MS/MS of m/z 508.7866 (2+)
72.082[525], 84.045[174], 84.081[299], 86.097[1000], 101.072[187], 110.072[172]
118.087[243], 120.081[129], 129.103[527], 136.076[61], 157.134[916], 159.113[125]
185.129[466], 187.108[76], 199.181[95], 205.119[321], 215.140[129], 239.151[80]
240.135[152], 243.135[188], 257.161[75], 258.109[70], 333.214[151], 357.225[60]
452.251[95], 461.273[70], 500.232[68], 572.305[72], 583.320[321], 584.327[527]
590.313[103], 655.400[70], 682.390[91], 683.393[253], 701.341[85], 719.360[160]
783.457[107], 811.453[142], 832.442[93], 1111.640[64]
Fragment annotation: 118.087 (y1), 205.119 (y2), 333.214 (y3), 461.273 (y4), 590.313 (y5), 719.360 (y6), 832.442 (y7), 185.129 (b2), 187.108 (y2-H2O), 572.305 (y5-H2O), 701.341 (y6-H2O), 157.134 (a2), 215.140 (int LE-CO), 243.135 (int LE), 257.161 (int QK), 258.109 (int EQ), 500.232 (int LEEQ), 72.082 (imm(V)), 84.045 (imm(E-H2O)), 84.081 (imm(K-NH3)), 86.097 (imm(L/I)), 101.072 (imm(Q))
Candidate: ALLEEQKSV
Reliability: 99%
Mods: none
Matched intensity: 64%
Source protein: Fas-binding factor 1 (FBF1, Q8TES7)
Observed mass: 1015.559 Da

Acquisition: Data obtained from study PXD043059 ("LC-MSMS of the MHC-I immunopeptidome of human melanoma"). Sample source (organism): Homo sapiens. Sample conditions: extract: MHC class I immunoprecipitated peptides. Was there a digestion step? No, the peptides were measured without protease treatment. What were the spectra measured on? orbitrap.